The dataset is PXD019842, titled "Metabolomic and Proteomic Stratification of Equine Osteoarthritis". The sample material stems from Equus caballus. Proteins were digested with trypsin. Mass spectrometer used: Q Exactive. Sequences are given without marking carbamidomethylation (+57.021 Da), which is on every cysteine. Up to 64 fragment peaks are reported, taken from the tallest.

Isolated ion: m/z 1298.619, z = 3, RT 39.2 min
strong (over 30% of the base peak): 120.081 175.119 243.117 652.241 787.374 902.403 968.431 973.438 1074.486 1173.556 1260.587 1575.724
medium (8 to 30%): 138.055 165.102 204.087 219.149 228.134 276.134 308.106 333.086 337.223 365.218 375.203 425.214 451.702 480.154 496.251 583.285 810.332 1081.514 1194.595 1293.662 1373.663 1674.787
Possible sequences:
1. FCGDTAPGPISSEGNELLVQFVSDLSVTADGFSASYR, probability 0.90
PTMs: only the fixed ones
Elemental formula: C170H257N43O60S
Monoisotopic mass: 3892.8102 Da
Explained intensity: 75%
Cleavages seen: 16 of 36
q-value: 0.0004
Residues whose order the peaks leave open: F1-C2, G3-D4, T5-A6, P7-F21, S23-D24, G31-F32, S35-Y36
Explained peaks:
| m/z | ion |
|---|---|
| 120.081 | F immonium |
| 175.119 | y1 |
| 228.134 | int(VQ) |
| 276.134 | int(QF) |
| 308.106 | b2 |
| 333.086 | int(CGD) |
| 365.218 | int(PGPI) |
| 375.203 | int(VQF) |
| 425.214 | y3 |
| 451.702 | y8^2+ |
| 480.154 | b4 |
| 496.251 | y4 |
| 583.285 | y5 |
| 652.241 | b6 |
| 787.374 | y7 |
| 902.403 | y8 |
| 973.438 | y9 |
| 1074.486 | y10 |
| 1173.556 | y11 |
| 1260.587 | y12 |
| 1373.663 | y13 |
| 1575.724 | y15 |
| 1674.787 | y16 |